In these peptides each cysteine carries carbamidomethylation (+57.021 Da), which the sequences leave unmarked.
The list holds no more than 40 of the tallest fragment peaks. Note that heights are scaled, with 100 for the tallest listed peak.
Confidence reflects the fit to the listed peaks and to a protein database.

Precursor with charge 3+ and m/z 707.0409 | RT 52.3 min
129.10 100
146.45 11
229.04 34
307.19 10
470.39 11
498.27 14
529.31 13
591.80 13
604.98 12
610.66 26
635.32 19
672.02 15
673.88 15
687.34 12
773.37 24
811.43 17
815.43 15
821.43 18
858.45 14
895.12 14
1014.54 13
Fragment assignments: y5 498.27, b5 529.31, b11-NH3(2+) 591.80, y6 635.32, y13(2+) 673.88, b7 773.37, b15(2+) 811.43, y8 821.43, b9 1014.54
Top candidate: KALSEEDLKNAVSVHHALAS
Estimated confidence: 0.90
Elemental formula: C91H151N27O31
Theoretical neutral mass: 2118.1069 Da
Error: -2.9 ppm
Matched intensity: 35%
Bond coverage: 6 of 19
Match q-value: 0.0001
Protein: PH and SEC7 domain-containing protein 3 (PSD3, Q9NYI0)
Location: 835-854
Neutral mass: 2118.101 Da

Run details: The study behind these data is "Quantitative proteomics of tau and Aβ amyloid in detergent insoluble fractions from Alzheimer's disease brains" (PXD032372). Sample origin: Homo sapiens. Digestion enzyme: Lys-N. Acquisition details: instrument Orbitrap Eclipse, fragmentation HCD.